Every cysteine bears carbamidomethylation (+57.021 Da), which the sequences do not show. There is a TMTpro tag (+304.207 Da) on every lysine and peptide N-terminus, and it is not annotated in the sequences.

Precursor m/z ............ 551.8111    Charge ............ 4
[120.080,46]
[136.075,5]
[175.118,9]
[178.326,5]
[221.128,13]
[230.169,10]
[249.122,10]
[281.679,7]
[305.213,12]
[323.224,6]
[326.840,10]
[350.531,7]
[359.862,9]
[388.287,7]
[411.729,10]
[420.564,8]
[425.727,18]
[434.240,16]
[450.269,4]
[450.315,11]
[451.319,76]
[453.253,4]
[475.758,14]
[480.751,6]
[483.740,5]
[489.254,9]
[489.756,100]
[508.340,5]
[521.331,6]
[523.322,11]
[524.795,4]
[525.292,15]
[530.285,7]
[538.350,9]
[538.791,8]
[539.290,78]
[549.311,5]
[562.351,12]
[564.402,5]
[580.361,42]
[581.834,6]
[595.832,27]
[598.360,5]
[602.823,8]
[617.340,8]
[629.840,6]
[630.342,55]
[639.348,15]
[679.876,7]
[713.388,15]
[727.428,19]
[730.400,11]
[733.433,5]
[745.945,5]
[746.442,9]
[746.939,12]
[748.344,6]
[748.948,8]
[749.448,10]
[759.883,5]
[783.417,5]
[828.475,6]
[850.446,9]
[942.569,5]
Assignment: HGVDHQVISVTFEK, 99%
PTMs: only the fixed ones
Theoretical neutral mass: 2203.2246 Da
Mass error: -4.2 ppm
Matched intensity: 67%
Cleavages seen: 11 of 13
Protein's organism: Homo sapiens
Observed mass: 2203.215 Da
Residues the ladder does not order: H1-V3
Matched peaks: F immonium = 120.080 | internal-TF-CO = 221.128 | internal-TF = 249.122 | y2-H2O++ = 281.679 | cleaved tag = 305.213 | b6+++ = 326.840 | b7+++ = 359.862 | b5++ = 425.727 | y1 = 451.319 | b6-H2O++ = 480.751 | b6++ = 489.756 | b7-H2O++ = 530.285 | b7++ = 539.290 | y2-H2O = 562.351 | y2 = 580.361 | b8++ = 595.832 | b3 = 598.360 | b9-H2O++ = 630.342 | b9++ = 639.348 | b10-H2O++ = 679.876 | b4 = 713.388 | y3 = 727.428 | b11-H2O++ = 730.400 | y4 = 828.475 | b5 = 850.446

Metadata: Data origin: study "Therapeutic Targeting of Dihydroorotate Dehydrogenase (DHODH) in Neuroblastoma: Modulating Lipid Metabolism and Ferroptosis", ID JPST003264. Taxon: Homo sapiens. Conditions of this sample: strain: SK-N-BE(2)C; material: cells; medium: DMEM with 10% fetal bovine serum; mixed conditions: Regorafenib vs DMSO vehicle, DHODH shRNA knockdown vs LacZ control; fraction: fraction 7. Digestion of the proteins employed trypsin. Acquired on Orbitrap Fusion Lumos with HCD.